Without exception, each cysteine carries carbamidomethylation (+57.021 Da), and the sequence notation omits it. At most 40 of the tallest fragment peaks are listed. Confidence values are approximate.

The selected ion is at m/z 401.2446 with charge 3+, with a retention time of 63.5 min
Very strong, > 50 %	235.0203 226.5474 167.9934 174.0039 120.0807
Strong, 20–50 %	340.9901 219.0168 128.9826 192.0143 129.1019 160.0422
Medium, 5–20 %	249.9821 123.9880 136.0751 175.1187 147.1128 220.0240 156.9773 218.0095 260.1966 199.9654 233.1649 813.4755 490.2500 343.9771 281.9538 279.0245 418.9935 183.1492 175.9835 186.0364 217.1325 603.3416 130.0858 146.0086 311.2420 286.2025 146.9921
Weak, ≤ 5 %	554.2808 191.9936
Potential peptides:
1) FIKPILDDLK, 0.90
Modified residues: none
Molecular formula: C58H96N12O15
Calculated monoisotopic mass: 1200.7118 Da
Mass error: +0.1 ppm
Matched intensity: 17%
Source protein: Glycosyltransferase family 2 protein (CBS1_06790, A0ABX5QT46)
Species: Fervidobacterium changbaicum
Observed mass: 1200.712 Da
Annotation: imm. F 120.0807 | y_1-H2O 129.1019 | y_1-NH3 130.0858 | y_1 147.1128 | a_2 233.1649 | y_2 260.1966 | y_4 490.2500 | y_7 813.4755

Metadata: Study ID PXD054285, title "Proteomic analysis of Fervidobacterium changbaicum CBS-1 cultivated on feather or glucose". Derived from Fervidobacterium changbaicum. Recorded for this sample: strain: CBS-1; genome: CP026721. Proteins were subjected to digestion with trypsin. Run on Orbitrap Exploris 480.